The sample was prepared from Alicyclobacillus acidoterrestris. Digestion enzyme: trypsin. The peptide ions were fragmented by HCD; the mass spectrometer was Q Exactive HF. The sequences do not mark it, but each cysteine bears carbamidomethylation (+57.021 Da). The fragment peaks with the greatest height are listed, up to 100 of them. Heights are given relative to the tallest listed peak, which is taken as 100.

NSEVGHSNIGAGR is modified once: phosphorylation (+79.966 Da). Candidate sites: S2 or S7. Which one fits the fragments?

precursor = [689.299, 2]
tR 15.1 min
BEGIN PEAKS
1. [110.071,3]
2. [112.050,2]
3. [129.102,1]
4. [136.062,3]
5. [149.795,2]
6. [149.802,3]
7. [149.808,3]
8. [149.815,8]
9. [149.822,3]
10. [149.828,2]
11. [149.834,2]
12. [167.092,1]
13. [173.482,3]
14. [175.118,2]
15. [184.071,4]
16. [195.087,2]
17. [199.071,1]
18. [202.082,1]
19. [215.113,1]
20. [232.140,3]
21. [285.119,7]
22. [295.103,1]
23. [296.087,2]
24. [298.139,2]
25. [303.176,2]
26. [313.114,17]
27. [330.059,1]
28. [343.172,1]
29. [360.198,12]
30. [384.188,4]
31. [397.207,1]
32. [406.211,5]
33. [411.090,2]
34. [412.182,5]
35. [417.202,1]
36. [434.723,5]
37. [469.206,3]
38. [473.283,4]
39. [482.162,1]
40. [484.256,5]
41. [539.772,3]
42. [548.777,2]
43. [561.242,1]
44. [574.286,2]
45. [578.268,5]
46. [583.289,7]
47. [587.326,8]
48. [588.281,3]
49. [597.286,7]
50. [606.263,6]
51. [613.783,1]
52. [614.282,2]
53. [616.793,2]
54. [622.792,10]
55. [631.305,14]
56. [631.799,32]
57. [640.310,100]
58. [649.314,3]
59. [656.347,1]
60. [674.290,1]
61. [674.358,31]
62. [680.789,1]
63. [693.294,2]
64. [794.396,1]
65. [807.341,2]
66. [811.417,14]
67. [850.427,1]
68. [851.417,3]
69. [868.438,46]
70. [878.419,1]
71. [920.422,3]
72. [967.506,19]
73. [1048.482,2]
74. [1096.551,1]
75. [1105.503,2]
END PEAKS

On the basis of y7 at 674.358, y9 at 868.438 and y10 at 967.506, the site that fits is S2, not S7. Assigned site S2: NS(+79.97)EVGHSNIGAGR.

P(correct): 0.99
Fragment ions:
| m/z | ion |
|---|---|
| 110.071 | imm(H) |
| 167.092 | GH-CO internal |
| 175.118 | y1 |
| 184.071 | b2-H3PO4 |
| 195.087 | GH internal |
| 202.082 | SN internal |
| 215.113 | y2-NH3 |
| 232.140 | y2 |
| 303.176 | y3 |
| 313.114 | b3-H3PO4 |
| 343.172 | y4-NH3 |
| 360.198 | y4 |
| 397.207 | y8-H2O^2 |
| 406.211 | y8^2 |
| 411.090 | b3 |
| 412.182 | b4-H3PO4 |
| 434.723 | y9^2 |
| 469.206 | b5-H3PO4 |
| 473.283 | y5 |
| 484.256 | y10^2 |
| 539.772 | y11-H2O^2 |
| 548.777 | y11^2 |
| 583.289 | y12-H3PO4^2 |
| 587.326 | y6 |
| 606.263 | b6-H3PO4 |
| 640.310 | parent-H3PO4^2 |
| 656.347 | y7-H2O |
| 674.358 | y7 |
| 680.789 | parent-NH3^2 |
| 693.294 | b7-H3PO4 |
| 794.396 | y8-NH3 |
| 807.341 | b8-H3PO4 |
| 811.417 | y8 |
| 850.427 | y9-H2O |
| 851.417 | y9-NH3 |
| 868.438 | y9 |
| 920.422 | b9-H3PO4 |
| 967.506 | y10 |
| 1048.482 | b11-H3PO4 |
| 1096.551 | y11 |
| 1105.503 | b12-H3PO4 |